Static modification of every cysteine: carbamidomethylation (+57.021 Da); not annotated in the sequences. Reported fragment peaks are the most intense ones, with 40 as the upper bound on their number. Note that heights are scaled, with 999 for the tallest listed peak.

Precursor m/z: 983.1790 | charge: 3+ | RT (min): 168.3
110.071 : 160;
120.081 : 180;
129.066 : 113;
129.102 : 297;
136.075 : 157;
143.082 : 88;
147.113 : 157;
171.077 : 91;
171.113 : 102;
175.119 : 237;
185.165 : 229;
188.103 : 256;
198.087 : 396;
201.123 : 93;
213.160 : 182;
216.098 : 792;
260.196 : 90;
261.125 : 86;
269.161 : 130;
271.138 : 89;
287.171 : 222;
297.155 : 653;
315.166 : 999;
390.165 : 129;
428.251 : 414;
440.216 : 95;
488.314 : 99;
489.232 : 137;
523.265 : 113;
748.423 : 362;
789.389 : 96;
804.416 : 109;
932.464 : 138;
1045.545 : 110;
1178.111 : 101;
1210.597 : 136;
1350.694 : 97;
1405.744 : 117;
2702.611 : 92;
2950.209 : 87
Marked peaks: 147.11 y1, 260.20 y2, 748.42 y6, 1210.60 y22++, 216.10 b2, 315.17 b3, 428.25 b4, 129.10 y1-H2O, 198.09 b2-H2O, 297.16 b3-H2O, 188.10 a2, 287.17 a3, 129.07 internal AG, 171.11 internal LG, 185.17 internal VI-CO, 201.12 internal TV, 213.16 internal VI, 261.13 internal PY, 390.17 internal PYE, 489.23 internal PYEV, 110.07 imm(H), 136.08 imm(Y)
Proposed peptides:
1) NTVIVMTSN[+0.9840]LGSQHIQSMAGKPYEVIK as its M+1 isotope | 0.60
2) NTVIVMTSNLGSQ[+0.9840]HIQSMAGKPYEVIK as its M+1 isotope | 0.15
3) NTVIVMTSNLGSQHIQSMAGKPYEVIK as its M+2 isotope | 0.15

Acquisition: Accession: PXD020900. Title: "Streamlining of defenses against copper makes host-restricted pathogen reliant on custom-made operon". Taxon: Bordetella bronchiseptica. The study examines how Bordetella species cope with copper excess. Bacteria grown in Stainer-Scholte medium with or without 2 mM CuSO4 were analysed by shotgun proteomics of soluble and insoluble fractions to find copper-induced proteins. The proteins were cleaved with trypsin. MS instrument: Q Exactive.